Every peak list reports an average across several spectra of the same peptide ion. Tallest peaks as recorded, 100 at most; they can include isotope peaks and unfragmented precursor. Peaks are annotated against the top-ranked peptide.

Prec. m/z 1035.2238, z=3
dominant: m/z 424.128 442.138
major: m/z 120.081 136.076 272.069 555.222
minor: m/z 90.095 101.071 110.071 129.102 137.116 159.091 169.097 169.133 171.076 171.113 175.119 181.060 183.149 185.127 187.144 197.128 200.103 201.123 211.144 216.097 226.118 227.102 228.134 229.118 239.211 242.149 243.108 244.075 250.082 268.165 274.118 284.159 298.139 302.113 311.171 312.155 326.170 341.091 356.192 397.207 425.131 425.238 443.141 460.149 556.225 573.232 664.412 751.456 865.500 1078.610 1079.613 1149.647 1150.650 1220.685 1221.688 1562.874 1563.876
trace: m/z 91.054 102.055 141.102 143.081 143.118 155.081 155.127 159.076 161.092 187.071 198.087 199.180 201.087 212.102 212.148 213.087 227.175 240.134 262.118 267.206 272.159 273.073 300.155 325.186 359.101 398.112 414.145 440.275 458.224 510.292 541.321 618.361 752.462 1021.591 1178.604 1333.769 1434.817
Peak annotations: y1 = 175.12 | y3 = 440.28 | y4 = 541.32 | y6 = 751.46 | y7 = 865.50 | y9 = 1021.59 | y10 = 1078.61 | y11 = 1149.65 | y12 = 1220.69 | y13 = 1333.77 | y14 = 1434.82 | y16 = 1562.87 | b2 = 272.07 | b3 = 359.10 | b4 = 460.15 | b5 = 573.23 | b3-H2O = 341.09 | b4-H2O = 442.14 | b5-H2O = 555.22 | a2 = 244.08 | int(AAG) = 200.10 | int(LGA) = 242.15 | int(TLG) = 272.16 | int(VNP) = 311.17 | int(NPL) = 325.19 | int(NTIE) = 458.22 | E immonium = 102.06 | H immonium = 110.07 | b2 isotope = 273.07 | b4-H2O isotope = 443.14 | b5-H2O isotope = 556.23 | y6 isotope = 752.46 | y10 isotope = 1079.61 | y11 isotope = 1150.65 | y12 isotope = 1221.69 | y16 isotope = 1563.88
Candidate: Q[Gln->pyro-Glu]C[Carbamidomethyl]STLLNTIELATLGATLAAGGVNPLTHKR
ID confidence: 99%
Modified residues: cyclisation to pyroglutamate on Q1 and carbamidomethylation on C2 | Matched intensity: 40% | Cleavages seen: 16 of 29 | Organism: Escherichia coli

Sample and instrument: organism=Escherichia coli. The fragments were produced by HCD.